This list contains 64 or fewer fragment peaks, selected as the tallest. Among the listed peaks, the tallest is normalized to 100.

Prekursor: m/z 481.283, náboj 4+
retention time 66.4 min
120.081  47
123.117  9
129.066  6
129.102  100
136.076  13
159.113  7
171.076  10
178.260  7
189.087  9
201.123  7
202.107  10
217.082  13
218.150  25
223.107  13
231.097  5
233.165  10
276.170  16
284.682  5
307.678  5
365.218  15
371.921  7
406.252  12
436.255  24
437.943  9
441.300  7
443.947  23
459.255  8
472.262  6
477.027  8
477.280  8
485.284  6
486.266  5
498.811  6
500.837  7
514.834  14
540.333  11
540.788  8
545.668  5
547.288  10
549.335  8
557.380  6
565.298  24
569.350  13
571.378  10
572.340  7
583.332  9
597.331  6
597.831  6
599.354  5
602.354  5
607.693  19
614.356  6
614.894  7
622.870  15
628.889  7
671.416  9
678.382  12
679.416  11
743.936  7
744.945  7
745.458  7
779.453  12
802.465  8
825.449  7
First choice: TDLRIKEKLFLEAFKA
Confidence: 99%
Mods: none; Intensity explained: 45%; Bonds covered: 10 of 15; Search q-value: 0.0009; Protein: IgG receptor FcRn large subunit p51 (FCGRT, P55899); Location: 89-104; Species: Homo sapiens; Measured neutral mass: 1921.103 Da; Stretches of unproven order: L3-R4, K6-L9, K15-A16
Peak identities: 120.081: immonium F, 189.087: a2, 201.123: y2-NH3, 217.082: b2, 218.150: y2, 276.170: internal FK, 365.218: y3, 436.255: y4, 477.027: prec-NH3^4, 477.280: prec-NH3^4 iso1, 486.266: b4, 540.333: b9-H2O^2, 547.288: y5-H2O, 549.335: b9^2, 565.298: y5, 569.350: y14^3, 599.354: b5, 607.693: y15^3, 614.356: b10-NH3^2, 622.870: b10^2, 678.382: y6, 679.416: b11^2, 743.936: b12^2, 779.453: b13^2, 825.449: y7

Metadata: organism=Homo sapiens. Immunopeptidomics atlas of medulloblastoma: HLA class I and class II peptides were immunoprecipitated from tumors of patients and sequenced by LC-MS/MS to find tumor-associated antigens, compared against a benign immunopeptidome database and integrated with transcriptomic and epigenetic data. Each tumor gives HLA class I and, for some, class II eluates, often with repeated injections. Conditions of this sample: material: brain tumor tissue; clinical group: medulloblastoma; extract: HLA class II immunoprecipitation (Tü39 and L243). The workflow contained no protease digestion step. The mass spectrometer used was Orbitrap Fusion Lumos, with HCD as the fragmentation method.